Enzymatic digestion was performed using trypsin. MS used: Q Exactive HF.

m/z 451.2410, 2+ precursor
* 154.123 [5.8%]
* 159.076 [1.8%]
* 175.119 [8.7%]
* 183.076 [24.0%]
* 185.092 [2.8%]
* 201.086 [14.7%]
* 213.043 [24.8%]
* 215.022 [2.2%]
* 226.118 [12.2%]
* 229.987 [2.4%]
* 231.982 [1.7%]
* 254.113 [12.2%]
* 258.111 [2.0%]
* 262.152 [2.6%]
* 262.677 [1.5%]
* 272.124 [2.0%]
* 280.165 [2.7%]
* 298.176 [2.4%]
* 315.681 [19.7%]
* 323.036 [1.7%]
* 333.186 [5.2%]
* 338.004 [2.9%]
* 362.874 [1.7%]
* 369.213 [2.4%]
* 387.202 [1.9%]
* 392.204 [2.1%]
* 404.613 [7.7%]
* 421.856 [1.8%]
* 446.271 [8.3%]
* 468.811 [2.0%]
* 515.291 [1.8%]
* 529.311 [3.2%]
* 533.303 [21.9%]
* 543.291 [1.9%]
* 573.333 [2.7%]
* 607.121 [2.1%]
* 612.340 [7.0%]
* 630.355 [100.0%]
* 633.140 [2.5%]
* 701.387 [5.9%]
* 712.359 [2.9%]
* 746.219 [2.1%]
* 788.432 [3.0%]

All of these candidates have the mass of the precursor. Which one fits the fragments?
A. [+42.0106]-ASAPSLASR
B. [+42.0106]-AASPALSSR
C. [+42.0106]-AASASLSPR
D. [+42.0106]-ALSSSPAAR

Final answer: A, [+42.0106]-ASAPSLASR. For the b and y ions, the match counts are 11 for A, 8 for B, 7 for C and 2 for D.

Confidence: firm, 99%
Marked peaks:
int SA: 159.076
y1+: 175.119
b2-H2O+: 183.076
int PS: 185.092
b2+: 201.086
b3-H2O+: 254.113
y2+: 262.152
b3+: 272.124
int PSL-H2O: 280.165
int PSL: 298.176
y6++: 315.681
y3+: 333.186
int APSL: 369.213
y4+: 446.271
y5-H2O+: 515.291
y5+: 533.303
y6-H2O+: 612.340
y6+: 630.355
y7+: 701.387
y8+: 788.432